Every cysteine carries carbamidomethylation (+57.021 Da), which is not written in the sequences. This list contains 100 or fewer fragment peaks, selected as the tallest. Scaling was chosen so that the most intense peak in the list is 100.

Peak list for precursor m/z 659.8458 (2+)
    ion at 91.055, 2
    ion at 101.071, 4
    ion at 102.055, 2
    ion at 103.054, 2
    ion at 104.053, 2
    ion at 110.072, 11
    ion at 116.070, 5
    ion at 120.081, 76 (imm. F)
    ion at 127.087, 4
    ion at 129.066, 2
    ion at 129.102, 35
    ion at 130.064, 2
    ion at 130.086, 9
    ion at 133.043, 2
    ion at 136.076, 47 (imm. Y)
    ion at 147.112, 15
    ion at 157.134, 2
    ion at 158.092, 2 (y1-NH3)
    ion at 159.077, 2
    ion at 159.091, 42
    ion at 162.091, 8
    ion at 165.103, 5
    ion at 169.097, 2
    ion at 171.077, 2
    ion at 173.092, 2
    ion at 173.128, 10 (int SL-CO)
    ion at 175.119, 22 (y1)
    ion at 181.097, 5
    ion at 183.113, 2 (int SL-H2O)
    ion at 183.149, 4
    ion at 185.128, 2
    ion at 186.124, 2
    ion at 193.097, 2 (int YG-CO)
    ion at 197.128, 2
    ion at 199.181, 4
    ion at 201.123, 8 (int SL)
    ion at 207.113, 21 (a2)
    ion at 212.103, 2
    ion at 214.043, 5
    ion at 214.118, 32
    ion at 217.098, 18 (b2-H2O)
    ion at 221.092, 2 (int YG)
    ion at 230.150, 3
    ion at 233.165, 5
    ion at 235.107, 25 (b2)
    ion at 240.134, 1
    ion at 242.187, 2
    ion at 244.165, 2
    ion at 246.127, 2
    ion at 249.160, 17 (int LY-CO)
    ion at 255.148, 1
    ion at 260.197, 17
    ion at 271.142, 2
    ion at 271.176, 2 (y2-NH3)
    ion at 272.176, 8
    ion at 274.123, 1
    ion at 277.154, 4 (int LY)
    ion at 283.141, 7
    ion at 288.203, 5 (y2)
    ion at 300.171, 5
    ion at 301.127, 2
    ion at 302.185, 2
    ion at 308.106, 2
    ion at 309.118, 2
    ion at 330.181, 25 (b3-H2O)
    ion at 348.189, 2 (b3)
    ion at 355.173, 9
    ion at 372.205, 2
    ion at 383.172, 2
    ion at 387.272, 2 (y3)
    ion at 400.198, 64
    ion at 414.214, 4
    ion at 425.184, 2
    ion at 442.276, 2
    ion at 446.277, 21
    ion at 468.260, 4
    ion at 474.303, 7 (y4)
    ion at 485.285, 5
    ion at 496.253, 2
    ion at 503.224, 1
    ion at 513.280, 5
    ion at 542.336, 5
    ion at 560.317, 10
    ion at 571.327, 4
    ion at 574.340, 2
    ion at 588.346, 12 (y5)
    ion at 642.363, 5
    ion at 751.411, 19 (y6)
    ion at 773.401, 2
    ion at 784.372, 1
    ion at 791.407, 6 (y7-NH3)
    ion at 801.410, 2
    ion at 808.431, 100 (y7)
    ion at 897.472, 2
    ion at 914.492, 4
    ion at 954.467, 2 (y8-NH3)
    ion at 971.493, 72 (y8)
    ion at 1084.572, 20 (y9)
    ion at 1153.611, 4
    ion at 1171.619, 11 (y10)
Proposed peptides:
#1 FSLYGYNSVIR | confident
Formula: C62H91N15O17; Theoretical neutral mass: 1317.6717 Da; Precursor error: +4.0 ppm; Cleavages seen: 10 of 10; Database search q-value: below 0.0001; Organism: Dreissena polymorpha; Measured neutral mass: 1317.677 Da; Order taken from the database: none

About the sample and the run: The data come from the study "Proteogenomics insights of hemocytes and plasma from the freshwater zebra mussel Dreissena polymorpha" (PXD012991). The sample was obtained from Dreissena polymorpha. Digestion of the proteins employed trypsin. Note that the instrument was Q Exactive.